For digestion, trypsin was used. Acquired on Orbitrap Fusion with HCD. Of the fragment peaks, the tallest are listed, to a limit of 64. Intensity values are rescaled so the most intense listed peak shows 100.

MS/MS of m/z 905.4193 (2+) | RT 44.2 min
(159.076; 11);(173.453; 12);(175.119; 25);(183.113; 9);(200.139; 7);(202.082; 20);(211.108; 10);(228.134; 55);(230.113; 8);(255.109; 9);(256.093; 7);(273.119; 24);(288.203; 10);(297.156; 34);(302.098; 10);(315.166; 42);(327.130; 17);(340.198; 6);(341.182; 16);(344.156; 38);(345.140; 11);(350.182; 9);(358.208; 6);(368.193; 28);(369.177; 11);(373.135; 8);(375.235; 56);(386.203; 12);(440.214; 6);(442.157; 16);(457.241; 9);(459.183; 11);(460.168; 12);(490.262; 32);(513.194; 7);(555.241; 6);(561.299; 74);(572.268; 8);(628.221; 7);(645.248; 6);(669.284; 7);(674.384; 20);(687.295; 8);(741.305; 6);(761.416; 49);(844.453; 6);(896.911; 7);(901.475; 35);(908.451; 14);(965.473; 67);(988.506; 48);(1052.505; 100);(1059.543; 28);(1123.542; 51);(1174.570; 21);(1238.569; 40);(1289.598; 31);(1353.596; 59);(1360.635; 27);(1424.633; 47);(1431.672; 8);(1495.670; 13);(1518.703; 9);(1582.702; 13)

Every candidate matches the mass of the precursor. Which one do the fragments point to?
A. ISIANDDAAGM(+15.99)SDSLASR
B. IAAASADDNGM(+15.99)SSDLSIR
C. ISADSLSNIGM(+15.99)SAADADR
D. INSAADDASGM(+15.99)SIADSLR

Choice D (INSAADDASGM(+15.99)SIADSLR).

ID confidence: almost certain, 99%
What each peak is:
159.076  int(SA)
175.119  y1
200.139  a2
202.082  int(NS)
211.108  b2-NH3
228.134  b2
230.113  int(SAA)
255.109  int(NSA-H2O)
273.119  int(NSA)
288.203  y2
297.156  b3-H2O
302.098  int(ADD)
315.166  b3
344.156  int(NSAA)
345.140  int(SAAD)
358.208  y3-NH3
368.193  b4-H2O
369.177  b4-NH3
373.135  int(AADD)
375.235  y3
386.203  b4
440.214  b5-NH3
457.241  b5
490.262  y4
555.241  b6-NH3
561.299  y5
572.268  b6
669.284  b7-H2O
674.384  y6
687.295  b7
741.305  b8-NH3
761.416  y7
844.453  y8-CH4SO
896.911  precursor-NH3²⁺
901.475  y9-CH4SO
908.451  y8
965.473  y9
988.506  y10-CH4SO
1052.505  y10
1059.543  y11-CH4SO
1123.542  y11
1174.570  y12-CH4SO
1238.569  y12
1289.598  y13-CH4SO
1353.596  y13
1360.635  y14-CH4SO
1424.633  y14
1431.672  y15-CH4SO
1495.670  y15
1518.703  y16-CH4SO
1582.702  y16